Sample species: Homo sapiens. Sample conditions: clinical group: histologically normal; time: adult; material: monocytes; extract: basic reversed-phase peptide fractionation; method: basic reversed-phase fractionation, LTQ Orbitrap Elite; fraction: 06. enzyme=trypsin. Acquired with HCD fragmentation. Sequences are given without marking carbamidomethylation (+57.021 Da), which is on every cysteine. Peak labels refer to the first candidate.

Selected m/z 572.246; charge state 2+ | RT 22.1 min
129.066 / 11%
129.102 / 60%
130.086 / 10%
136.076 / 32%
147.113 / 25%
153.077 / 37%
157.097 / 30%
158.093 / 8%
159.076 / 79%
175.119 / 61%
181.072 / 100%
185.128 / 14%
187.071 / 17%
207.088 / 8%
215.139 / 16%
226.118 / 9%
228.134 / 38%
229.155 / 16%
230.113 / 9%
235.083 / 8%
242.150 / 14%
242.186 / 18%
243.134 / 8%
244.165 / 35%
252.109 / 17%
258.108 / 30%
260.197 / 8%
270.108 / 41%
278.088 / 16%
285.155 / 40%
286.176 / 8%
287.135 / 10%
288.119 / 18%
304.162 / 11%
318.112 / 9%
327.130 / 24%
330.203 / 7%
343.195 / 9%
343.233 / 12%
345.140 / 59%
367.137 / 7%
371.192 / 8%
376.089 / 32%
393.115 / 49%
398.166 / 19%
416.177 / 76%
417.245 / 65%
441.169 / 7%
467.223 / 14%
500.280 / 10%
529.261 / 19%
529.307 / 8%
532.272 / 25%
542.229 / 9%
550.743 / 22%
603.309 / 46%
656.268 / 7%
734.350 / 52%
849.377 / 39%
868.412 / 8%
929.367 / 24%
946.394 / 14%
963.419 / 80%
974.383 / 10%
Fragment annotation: 175.12 y1, 304.16 y2, 417.25 y3, 532.27 y4, 603.31 y5, 734.35 y6, 849.38 y7, 963.42 y8, 181.07 b1, 158.09 y1-NH3, 287.14 y2-NH3, 946.39 y8-NH3, 278.09 b2-NH3, 393.12 b3-NH3, 153.08 a1, 318.11 DMA internal
Rank 1: [+43.0058]-HNDMADLER [99%]
Theoretical neutral mass: 1142.4775 Da
Bonds covered: 8 of 8
Order taken from the database: none